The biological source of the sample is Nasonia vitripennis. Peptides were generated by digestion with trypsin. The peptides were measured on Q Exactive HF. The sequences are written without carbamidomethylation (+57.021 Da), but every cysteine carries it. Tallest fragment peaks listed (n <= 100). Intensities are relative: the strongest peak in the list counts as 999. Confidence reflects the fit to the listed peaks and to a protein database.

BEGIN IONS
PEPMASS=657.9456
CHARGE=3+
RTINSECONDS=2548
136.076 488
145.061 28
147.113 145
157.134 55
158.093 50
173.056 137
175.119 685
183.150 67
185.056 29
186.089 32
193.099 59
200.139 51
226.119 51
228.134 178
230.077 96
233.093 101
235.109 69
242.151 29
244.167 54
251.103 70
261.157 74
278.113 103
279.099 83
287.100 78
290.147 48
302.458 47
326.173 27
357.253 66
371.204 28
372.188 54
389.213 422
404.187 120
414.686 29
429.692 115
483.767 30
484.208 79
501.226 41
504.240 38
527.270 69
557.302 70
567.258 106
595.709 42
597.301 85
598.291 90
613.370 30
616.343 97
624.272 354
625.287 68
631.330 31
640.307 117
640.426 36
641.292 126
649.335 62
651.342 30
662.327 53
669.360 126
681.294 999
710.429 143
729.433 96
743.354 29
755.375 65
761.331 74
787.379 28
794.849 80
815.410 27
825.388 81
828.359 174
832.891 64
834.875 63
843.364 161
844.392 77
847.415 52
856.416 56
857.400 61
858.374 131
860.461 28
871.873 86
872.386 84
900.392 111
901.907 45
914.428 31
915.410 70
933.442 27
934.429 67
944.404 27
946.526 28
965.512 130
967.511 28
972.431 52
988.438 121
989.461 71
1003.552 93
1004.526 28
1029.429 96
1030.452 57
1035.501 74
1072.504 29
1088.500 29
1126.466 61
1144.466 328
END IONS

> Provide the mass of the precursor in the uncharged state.
It is 1970.815 Da, since (m/z − 1.00728) × 3 gives that value.

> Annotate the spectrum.
136.076 imm. Y
145.061 a2+
158.093 y1-NH3+
173.056 b2+
175.119 y1+
230.077 b3+
278.113 YN internal
287.100 b4+
290.147 y2+
404.187 y3+
414.686 y7++
567.258 y4+
624.272 y5+
681.294 y6+
794.849 y14++
828.359 y7+
843.364 y15++
857.400 b9+
871.873 y16++
900.392 y17++
914.428 b10+
1029.429 b11+
1126.466 b12-H2O+
1144.466 b12+

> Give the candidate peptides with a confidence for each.
DGGGPPRGYGDDFGGYNDR
Probability correct: 0.99
Lower-ranked matches: n/a

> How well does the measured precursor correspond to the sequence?
Using the theoretical m/z of 657.9454, one obtains an error of +0.3 ppm.